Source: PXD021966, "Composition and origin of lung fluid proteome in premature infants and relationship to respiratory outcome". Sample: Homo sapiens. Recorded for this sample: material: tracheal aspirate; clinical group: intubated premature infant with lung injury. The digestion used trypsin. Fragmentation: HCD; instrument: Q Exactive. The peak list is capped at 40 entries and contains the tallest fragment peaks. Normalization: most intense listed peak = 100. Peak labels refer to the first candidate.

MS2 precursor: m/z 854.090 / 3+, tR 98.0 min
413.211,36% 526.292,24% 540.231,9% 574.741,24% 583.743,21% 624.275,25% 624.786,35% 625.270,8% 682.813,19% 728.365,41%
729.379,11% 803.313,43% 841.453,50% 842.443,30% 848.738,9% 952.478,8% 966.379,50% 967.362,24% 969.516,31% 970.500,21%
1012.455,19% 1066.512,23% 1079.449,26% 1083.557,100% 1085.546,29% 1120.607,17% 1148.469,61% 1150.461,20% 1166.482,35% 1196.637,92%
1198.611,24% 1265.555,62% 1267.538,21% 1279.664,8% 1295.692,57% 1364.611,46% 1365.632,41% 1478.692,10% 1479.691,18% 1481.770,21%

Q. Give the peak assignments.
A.
* 413.211 = y3 +HEK
* 526.292 = y4 +L
* 728.365 = y6 +CV
* 841.453 = y7 +L
* 969.516 = y8 +Q
* 1083.557 = y9 +N
* 1196.637 = y10 +L
* 1295.692 = y11 +V
* 803.313 = b7
* 966.379 = b8 +Y
* 1079.449 = b9 +L
* 540.231 = b9(2+)
* 1166.482 = b10 +S
* 583.743 = b10(2+)
* 1265.555 = b11 +V
* 1364.611 = b12 +V
* 682.813 = b12(2+)
* 952.478 = y8-17
* 1066.512 = y9-17
* 1148.469 = b10-18
* 574.741 = b10-18(2+)
* 624.275 = b11-18(2+)

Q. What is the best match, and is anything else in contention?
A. RMPCAEDYLSVVLNQLCVLHEK
How sure: 99%

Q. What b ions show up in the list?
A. b7, b8, b9, b10, b11 and b12.

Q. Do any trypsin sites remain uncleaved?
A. 1, located after R1.

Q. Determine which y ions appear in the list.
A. y3, y4, y6, y7, y8, y9, y10 and y11.

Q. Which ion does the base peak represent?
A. The annotation at m/z 1083.557 is y9, which stands for the last 9 residues (NQLCVLHEK), charge 1+.